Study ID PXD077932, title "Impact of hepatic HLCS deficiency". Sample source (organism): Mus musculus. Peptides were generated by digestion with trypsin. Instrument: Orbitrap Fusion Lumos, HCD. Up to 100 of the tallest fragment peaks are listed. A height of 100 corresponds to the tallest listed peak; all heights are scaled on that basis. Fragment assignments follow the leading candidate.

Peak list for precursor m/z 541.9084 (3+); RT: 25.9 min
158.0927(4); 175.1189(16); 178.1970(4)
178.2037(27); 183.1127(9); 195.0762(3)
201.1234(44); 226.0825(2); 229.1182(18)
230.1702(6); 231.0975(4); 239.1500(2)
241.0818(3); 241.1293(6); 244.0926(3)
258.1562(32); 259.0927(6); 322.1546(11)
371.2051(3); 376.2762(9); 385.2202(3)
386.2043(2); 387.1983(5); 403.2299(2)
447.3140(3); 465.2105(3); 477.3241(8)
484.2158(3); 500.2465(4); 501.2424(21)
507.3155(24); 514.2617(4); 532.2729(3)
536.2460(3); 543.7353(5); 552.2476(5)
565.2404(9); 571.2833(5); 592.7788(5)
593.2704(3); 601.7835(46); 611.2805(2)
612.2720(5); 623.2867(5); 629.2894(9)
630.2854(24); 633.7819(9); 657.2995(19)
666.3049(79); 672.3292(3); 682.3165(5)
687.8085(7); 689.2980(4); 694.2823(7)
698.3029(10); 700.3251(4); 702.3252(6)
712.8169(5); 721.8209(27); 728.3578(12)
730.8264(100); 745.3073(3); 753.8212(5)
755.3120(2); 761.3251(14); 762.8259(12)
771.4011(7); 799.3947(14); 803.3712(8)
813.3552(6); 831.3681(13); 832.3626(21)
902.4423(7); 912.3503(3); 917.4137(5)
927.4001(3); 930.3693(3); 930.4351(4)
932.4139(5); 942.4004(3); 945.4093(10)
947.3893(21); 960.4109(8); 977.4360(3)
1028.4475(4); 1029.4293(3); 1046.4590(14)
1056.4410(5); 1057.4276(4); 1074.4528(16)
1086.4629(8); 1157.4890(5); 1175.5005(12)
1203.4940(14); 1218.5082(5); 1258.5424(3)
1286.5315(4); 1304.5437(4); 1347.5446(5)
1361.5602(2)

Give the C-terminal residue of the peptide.
Arginine, written R.

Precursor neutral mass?
1622.703 Da, which is the difference m/z − 1.00728 multiplied by 3.

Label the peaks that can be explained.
{"175.1189": "y1+", "322.1546": "y2+", "565.2404": "y4+", "694.2823": "y5+", "633.7819": "y10++", "698.3029": "y11++", "762.8259": "y12++", "229.1182": "b2+", "728.3578": "b6+", "799.3947": "b7+", "930.4351": "b8+", "158.0927": "y1-NH3+", "258.1562": "y2-CH4SO+", "387.1983": "y3-CH4SO+", "501.2424": "y4-CH4SO+", "630.2854": "y5-CH4SO+", "761.3251": "y6-CH4SO+", "832.3626": "y7-CH4SO+", "947.3893": "y8-CH4SO+", "601.7835": "y10-CH4SO++", "666.3049": "y11-CH4SO++", "689.2980": "y11-H2O++", "730.8264": "y12-CH4SO++", "753.8212": "y12-H2O++", "201.1234": "a2+", "771.4011": "a7+", "902.4423": "a8+"}

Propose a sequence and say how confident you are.
VEEVRDAMENEM(ox)R, probability 0.99

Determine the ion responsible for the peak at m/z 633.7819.
Assignment for m/z 633.7819: y10++, i.e. the last 10 residues (VRDAMENEMR), charge 2+.

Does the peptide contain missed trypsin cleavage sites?
It contains 1, located after R5.

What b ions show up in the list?
b2, b6, b7 and b8.